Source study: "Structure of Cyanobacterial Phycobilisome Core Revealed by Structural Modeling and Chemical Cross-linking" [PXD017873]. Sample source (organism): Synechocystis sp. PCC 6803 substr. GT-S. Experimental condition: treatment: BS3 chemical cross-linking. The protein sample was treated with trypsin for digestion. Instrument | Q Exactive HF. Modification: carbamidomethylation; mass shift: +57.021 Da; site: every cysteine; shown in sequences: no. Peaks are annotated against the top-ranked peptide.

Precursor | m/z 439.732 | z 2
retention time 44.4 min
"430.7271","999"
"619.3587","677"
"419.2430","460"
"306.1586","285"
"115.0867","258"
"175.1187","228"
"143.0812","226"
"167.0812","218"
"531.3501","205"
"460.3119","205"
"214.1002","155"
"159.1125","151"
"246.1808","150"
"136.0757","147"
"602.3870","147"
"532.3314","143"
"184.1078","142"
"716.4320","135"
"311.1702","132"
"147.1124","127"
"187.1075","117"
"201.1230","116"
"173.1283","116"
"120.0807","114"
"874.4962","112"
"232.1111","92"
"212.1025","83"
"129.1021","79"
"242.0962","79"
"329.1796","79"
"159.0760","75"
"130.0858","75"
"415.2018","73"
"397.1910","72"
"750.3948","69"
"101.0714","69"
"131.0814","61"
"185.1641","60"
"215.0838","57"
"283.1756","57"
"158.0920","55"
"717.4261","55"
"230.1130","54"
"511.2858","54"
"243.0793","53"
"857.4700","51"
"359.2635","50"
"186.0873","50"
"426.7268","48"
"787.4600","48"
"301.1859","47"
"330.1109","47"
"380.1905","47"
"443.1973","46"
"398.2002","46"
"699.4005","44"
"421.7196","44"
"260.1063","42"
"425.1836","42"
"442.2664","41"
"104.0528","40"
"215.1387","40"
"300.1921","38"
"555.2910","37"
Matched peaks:
m/z 175.12: y1 +R
m/z 306.16: y2 +M
m/z 419.24: y3 +L
m/z 532.33: y4 +L
m/z 619.36: y5 +S
m/z 750.39: y6 +M
m/z 260.11: b2 +QM
m/z 158.09: y1-NH3
m/z 242.10: b2-H2O
m/z 243.08: b2-NH3
m/z 330.11: b3-NH3
m/z 443.20: b4-NH3
m/z 555.29: b5-H2O
m/z 101.07: a1
m/z 232.11: a2
m/z 430.73: precursor-H2O²⁺
m/z 173.13: internal SL-CO
m/z 201.12: internal SL
m/z 104.05: immonium M
Best candidate: QMSLLMR
Conf.: 0.99
Modifications: none | Explained intensity: 46% | Backbone bonds with an ion: 6 of 6 | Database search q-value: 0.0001 | Protein: ATP synthase subunit alpha (atpA, P27179) | Taxon: Synechocystis sp. | Precursor neutral mass: 877.449 Da | Residues whose order the peaks leave open: none
Likely also present: AASVISANAATIVK, 3+, precursor 439.26. Ions: b2 143.08, y1 147.11, b3 230.11, y2 246.18, b4 329.18, y3 359.26, b5 442.27, y4 460.31, y5 531.35, y6 602.39, y7 716.43, y9 874.50